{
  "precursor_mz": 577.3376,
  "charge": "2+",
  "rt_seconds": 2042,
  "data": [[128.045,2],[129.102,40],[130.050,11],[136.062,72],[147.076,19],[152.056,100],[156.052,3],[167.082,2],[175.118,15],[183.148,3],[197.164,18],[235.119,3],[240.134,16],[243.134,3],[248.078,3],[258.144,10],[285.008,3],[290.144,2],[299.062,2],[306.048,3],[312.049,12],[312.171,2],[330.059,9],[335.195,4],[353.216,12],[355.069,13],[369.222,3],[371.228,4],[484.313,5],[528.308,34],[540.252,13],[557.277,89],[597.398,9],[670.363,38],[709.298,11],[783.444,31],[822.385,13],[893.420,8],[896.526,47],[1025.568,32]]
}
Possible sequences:
1. KELLLPGNNR [99%]
Formula: C50H88N16O15
Calculated mass: 1152.6615 Da
Precursor mass error: -0.7 ppm
Bonds covered: 6 of 9
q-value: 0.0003
Organism: Homo sapiens
Neutral mass: 1152.661 Da
Residues whose order the peaks leave open: P6-N9
Matched peaks: y1 175.118, y5 557.277, y6 670.363, y7 783.444, y8 896.526, y9 1025.568, b2 258.144, b3 371.228, b4 484.313, b5 597.398, y5-NH3 540.252, b2-H2O 240.134, b3-H2O 353.216, int. EL 243.134

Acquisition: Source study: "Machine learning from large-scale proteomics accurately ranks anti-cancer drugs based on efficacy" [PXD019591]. This sample is of Homo sapiens origin. The sample: material: cancer cell line. enzyme=trypsin. The peptides were measured on Q Exactive Plus.